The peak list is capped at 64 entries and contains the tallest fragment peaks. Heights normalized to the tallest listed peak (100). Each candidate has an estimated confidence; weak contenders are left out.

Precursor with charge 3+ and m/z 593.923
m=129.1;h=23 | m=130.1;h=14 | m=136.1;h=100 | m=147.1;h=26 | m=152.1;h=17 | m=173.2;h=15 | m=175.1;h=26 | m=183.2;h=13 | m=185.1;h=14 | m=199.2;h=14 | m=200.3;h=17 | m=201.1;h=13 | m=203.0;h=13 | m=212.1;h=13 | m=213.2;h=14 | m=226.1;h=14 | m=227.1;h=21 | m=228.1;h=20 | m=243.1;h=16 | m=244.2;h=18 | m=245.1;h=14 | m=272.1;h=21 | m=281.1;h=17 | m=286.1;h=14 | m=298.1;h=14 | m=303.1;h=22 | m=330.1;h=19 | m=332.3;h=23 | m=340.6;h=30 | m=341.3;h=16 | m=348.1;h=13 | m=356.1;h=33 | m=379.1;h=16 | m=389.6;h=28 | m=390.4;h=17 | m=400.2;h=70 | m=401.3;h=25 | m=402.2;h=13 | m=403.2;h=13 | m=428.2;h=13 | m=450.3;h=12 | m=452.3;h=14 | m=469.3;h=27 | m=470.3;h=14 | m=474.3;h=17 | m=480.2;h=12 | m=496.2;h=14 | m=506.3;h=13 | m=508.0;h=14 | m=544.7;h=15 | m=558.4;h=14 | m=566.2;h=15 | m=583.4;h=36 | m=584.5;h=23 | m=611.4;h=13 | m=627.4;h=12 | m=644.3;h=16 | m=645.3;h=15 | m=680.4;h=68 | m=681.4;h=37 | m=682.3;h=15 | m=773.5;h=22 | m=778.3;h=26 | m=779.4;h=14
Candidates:
1. LNQSDSIEDPNS[Phospho]PAGR (confidence 0.99)
Molecular formula: C68H111N22O32P
Monoisotopic mass: 1778.7472 Da
Share of listed intensity explained: 27%
Backbone bonds with an ion: 6 of 15
Protein match: Protein Hook homolog 3 (Hook3, Q8BUK6)
Position in protein: 227-242
Assignments:
175.1: y1
303.1: y3
356.1: b3
400.2: y4
401.3: y4 iso1
469.3: y5-H3PO4
558.4: b5
583.4: y6-H3PO4
680.4: y7-H3PO4
778.3: y7
779.4: y7 iso1

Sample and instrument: The sample under study is from Mus musculus. The instrument in this experiment was Orbitrap Fusion Lumos. Fragments were measured at unit resolution, so match them within 0.5 m/z.